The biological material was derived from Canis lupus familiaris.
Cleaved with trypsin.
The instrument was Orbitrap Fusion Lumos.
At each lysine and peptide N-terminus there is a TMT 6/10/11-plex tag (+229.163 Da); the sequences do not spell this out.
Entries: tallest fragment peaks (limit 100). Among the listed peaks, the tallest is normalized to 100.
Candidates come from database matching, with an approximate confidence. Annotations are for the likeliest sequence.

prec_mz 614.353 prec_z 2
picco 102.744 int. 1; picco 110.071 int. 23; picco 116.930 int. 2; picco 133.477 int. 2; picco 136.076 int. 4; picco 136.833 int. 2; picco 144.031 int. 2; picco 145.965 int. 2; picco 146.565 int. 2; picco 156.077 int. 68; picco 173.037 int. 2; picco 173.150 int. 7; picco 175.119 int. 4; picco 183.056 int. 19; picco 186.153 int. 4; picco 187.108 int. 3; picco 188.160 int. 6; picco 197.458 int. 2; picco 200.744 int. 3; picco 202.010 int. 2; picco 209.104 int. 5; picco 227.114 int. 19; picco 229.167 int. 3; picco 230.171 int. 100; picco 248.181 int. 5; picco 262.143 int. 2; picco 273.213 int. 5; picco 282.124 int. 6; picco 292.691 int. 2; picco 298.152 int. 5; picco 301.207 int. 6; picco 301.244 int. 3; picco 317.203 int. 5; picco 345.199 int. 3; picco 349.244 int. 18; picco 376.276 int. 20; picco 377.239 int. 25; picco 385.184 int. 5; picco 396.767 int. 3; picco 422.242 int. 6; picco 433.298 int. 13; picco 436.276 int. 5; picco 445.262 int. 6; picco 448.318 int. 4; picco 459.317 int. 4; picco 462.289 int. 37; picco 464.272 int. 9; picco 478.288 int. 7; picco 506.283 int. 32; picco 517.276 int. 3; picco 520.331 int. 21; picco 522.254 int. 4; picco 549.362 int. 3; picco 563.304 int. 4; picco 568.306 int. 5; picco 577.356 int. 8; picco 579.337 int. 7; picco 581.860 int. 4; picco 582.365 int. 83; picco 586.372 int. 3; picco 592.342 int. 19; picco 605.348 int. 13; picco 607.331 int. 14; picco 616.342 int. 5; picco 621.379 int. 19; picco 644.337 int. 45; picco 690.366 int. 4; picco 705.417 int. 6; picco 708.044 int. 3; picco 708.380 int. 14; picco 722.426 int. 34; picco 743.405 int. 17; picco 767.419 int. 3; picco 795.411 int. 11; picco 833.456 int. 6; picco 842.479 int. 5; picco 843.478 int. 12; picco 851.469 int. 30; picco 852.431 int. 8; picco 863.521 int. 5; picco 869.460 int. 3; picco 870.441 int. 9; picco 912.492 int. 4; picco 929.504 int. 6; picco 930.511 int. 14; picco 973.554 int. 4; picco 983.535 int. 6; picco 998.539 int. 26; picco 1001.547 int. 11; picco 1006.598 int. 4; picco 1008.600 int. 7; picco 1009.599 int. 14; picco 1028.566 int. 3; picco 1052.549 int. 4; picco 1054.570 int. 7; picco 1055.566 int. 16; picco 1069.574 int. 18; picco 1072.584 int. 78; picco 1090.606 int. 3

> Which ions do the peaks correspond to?
* 376.276 = y1 +K
* 433.298 = y2 +G
* 520.331 = y3 +S
* 621.379 = y4 +T
* 722.426 = y5 +T
* 851.469 = y6 +E
* 377.239 = b1 +F
* 506.283 = b2 +E
* 607.331 = b3 +T
* 708.380 = b4 +T
* 795.411 = b5 +S
* 852.431 = b6 +G
* 833.456 = y6-H2O
* 690.366 = b4-H2O
* 349.244 = a1
* 478.288 = a2
* 579.337 = a3
* 767.419 = a5
* 605.348 = parent-H2O²⁺
* 230.171 = cleaved tag

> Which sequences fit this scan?
FETTSGK
Match probability: 0.99
Also possible: nothing close

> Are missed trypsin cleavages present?
No missed sites.